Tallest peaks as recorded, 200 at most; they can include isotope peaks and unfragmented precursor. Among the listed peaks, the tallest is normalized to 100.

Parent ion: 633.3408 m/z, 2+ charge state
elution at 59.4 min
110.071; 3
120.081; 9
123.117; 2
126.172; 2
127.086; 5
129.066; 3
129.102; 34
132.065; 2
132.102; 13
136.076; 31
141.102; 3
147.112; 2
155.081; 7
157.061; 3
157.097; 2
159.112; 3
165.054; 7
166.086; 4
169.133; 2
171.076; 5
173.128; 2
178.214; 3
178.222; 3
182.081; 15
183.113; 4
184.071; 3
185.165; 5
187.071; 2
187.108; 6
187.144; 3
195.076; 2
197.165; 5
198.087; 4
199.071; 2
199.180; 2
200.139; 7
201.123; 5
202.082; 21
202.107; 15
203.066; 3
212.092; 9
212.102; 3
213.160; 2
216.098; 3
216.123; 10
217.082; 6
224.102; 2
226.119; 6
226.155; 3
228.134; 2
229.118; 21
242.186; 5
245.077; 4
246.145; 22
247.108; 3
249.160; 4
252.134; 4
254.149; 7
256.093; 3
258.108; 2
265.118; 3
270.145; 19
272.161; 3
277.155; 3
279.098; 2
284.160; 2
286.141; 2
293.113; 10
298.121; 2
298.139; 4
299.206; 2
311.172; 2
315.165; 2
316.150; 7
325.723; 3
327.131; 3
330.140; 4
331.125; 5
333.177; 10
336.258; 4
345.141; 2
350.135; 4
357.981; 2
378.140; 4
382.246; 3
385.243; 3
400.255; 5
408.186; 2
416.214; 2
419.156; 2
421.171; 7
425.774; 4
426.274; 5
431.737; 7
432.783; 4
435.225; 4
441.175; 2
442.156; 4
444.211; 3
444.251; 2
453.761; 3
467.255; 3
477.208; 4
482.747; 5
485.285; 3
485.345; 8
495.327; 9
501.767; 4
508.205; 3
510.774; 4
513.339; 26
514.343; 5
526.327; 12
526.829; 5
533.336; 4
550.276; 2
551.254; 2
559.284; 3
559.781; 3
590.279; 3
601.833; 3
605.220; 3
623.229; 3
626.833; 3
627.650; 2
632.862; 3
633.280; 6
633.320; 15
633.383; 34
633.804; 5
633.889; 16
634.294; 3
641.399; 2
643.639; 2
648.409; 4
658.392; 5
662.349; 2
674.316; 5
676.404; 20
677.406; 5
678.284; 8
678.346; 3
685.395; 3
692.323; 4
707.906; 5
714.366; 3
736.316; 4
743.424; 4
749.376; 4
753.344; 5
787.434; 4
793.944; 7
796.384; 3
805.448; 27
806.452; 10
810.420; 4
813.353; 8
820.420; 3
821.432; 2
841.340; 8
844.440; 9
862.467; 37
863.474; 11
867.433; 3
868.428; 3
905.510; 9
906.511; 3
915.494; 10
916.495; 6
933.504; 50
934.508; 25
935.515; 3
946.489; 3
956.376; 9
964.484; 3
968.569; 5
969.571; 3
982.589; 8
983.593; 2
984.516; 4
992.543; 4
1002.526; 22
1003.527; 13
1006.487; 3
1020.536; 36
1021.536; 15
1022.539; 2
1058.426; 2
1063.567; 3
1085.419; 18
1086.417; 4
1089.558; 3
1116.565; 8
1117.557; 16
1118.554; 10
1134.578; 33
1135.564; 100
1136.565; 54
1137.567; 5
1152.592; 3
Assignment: KIGTIYEGASNI
ID confidence: 99%
PTMs: none
Calculated monoisotopic mass: 1264.6663 Da
Precursor error: +0.6 ppm
Intensity explained: 47%
Bonds covered: 10 of 11
Source protein: Short/branched chain specific acyl-CoA dehydrogenase, mitochondrial (ACADSB, P45954)
Location: 408-419
Neutral mass: 1264.667 Da
Stretches of unproven order: K1-I2
Peaks accounted for: internal GA (129.066) | y1 (132.102) | Imm-Y (136.076) | internal SN-H2O (184.071) | internal EG (187.071) | internal GAS-H2O (198.087) | internal SN (202.082) | internal GAS (216.098) | y2-H2O (228.134) | y2-NH3 (229.118) | b2 (242.186) | y2 (246.145) | internal IY-CO (249.160) | internal IGT-H2O (254.149) | internal EGA (258.108) | internal YE-CO (265.118) | internal IGT (272.161) | internal IY (277.155) | internal YE (293.113) | b3 (299.206) | y3-H2O (315.165) | y3-NH3 (316.150) | internal GASN (330.140) | y3 (333.177) | internal EGAS (345.141) | internal YEG (350.135) | b4-H2O (382.246) | internal IGTI (385.243) | b4 (400.255) | internal YEGA (421.171) | b8(2+) (431.737) | internal GTIY (435.225) | y5-NH3 (444.211) | b9(2+) (467.255) | a5 (485.345) | b5-H2O (495.327) | b10-H2O(2+) (501.767) | b10(2+) (510.774) | b5 (513.339) | b5 isotope (514.343) | b11-NH3(2+) (559.284) | b11-NH3(2+) isotope (559.781) | y6 (590.279) | a6 (648.409) | b6-H2O (658.392) | b6 (676.404) | b6 isotope (677.406) | y7-NH3 (736.316) | y7 (753.344) | b7-H2O (787.434) | b7 (805.448) | b7 isotope (806.452) | b8 (862.467) | b8 isotope (863.474) | a9 (905.510) | a9 isotope (906.511) | b9-H2O (915.494) | b9-H2O isotope (916.495) | b9 (933.504) | b9 isotope (934.508) | b9 2nd isotope (935.515) | a10 (992.543) | b10-H2O (1002.526) | b10-H2O isotope (1003.527) | y10-H2O (1006.487) | b10 (1020.536) | b10 isotope (1021.536) | b10 2nd isotope (1022.539) | b11-H2O (1116.565) | b11-NH3 (1117.557) | b11-NH3 isotope (1118.554) | b11 (1134.578)

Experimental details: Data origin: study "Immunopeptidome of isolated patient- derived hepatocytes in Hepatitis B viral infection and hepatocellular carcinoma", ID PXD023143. The sample was obtained from Homo sapiens. Enzyme: none (no digestion step). Measured on Orbitrap Fusion Lumos (HCD).